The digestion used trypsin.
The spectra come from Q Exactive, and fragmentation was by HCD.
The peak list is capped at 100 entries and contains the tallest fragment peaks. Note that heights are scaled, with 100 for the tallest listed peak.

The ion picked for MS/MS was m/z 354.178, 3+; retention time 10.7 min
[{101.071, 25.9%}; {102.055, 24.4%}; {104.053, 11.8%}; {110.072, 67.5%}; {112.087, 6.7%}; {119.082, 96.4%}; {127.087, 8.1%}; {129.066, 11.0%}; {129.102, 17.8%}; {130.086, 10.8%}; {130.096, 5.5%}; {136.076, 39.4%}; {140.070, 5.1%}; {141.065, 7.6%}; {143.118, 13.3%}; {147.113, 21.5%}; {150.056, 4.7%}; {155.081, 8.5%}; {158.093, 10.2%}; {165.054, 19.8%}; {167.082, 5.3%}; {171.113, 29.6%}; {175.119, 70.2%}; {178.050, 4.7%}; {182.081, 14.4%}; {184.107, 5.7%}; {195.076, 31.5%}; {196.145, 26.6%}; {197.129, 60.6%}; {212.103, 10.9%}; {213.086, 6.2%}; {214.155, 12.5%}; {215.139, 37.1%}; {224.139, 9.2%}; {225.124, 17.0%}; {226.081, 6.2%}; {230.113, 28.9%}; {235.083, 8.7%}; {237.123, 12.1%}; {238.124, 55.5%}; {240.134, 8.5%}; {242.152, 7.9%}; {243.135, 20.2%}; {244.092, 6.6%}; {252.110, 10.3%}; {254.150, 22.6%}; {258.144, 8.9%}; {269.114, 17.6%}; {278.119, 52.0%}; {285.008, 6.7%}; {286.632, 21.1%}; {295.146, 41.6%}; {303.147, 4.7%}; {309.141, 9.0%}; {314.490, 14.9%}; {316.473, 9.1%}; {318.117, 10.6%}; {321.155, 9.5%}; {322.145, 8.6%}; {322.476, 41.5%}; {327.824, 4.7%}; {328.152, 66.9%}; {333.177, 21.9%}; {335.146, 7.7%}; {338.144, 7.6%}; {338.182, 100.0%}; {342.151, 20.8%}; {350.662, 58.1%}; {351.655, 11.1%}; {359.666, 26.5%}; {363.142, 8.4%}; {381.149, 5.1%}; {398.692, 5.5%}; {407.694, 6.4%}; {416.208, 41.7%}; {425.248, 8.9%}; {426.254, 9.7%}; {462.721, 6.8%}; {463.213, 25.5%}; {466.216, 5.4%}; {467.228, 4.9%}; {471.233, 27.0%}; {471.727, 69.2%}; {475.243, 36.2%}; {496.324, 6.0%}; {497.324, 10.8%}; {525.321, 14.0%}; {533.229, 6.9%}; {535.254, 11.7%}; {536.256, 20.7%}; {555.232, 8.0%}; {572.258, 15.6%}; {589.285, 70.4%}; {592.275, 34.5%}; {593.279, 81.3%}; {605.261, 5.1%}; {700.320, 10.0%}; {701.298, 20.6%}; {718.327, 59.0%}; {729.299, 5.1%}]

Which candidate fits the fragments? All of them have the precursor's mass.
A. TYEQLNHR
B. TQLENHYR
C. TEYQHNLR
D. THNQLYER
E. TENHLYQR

B

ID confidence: 99%
Assigned peaks:
101.07  imm(Q)
102.06  imm(E)
110.07  imm(H)
112.09  imm(R-NH3)
136.08  imm(Y)
158.09  y1-NH3
175.12  y1
212.10  b2-H2O
213.09  b2-NH3
214.16  int QL-CO
215.14  int LE-CO
225.12  int LE-H2O
226.08  int EN-H2O
230.11  b2
238.12  y3²⁺
242.15  int QL
243.14  int LE
244.09  int EN
252.11  int NH
286.63  y4-NH3²⁺
295.15  y4²⁺
321.16  y2-NH3
338.18  y2
350.66  y5-H2O²⁺
359.67  y5²⁺
363.14  int ENH-H2O
381.15  int ENH
407.69  y6-NH3²⁺
416.21  y6²⁺
471.23  y7-H2O²⁺
471.73  y7-NH3²⁺
475.24  y3
572.26  y4-NH3
589.29  y4
700.32  y5-H2O
701.30  y5-NH3
718.33  y5